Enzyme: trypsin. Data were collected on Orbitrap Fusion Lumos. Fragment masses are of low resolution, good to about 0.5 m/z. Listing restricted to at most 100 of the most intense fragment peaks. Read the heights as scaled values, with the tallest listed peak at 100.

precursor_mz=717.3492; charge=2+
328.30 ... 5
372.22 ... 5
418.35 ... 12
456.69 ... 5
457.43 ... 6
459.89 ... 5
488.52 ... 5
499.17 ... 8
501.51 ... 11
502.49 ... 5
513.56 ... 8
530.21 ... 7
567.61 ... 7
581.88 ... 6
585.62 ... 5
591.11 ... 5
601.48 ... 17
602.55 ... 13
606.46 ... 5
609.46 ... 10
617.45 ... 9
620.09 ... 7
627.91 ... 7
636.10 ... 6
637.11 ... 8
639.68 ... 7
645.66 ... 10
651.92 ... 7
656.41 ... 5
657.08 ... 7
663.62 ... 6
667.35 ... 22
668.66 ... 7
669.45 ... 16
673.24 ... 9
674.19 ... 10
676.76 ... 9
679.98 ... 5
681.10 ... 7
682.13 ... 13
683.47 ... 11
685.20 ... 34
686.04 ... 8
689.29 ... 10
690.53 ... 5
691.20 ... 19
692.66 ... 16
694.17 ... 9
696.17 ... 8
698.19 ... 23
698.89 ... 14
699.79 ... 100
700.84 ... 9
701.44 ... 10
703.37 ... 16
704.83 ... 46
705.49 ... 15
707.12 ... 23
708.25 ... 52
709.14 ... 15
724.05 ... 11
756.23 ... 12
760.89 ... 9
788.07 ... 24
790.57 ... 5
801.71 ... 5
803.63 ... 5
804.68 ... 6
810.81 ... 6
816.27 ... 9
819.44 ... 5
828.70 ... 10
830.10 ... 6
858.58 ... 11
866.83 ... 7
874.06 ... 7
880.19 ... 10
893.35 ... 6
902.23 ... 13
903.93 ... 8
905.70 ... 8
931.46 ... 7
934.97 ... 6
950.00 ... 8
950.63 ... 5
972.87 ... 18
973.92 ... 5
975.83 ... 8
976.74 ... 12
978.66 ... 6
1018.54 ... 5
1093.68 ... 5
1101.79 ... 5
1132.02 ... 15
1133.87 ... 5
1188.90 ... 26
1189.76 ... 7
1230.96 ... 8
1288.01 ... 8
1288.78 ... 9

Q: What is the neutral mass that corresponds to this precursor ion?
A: Subtract 1.00728 from the m/z and multiply the result by 2: 1432.684 Da.

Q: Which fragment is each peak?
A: 699.79 (b6), 972.87 (b9), 1188.90 (b11), 1288.01 (b12), 708.25 (prec-H2O 2+), 700.84 (b6 13C), 973.92 (b9 13C), 1189.76 (b11 13C)

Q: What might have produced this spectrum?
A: RENVAESGESEVK
Match probability: 85%

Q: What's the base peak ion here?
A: m/z 699.79 is identified as b6, representing the first 6 residues (RENVAE), charge 1+.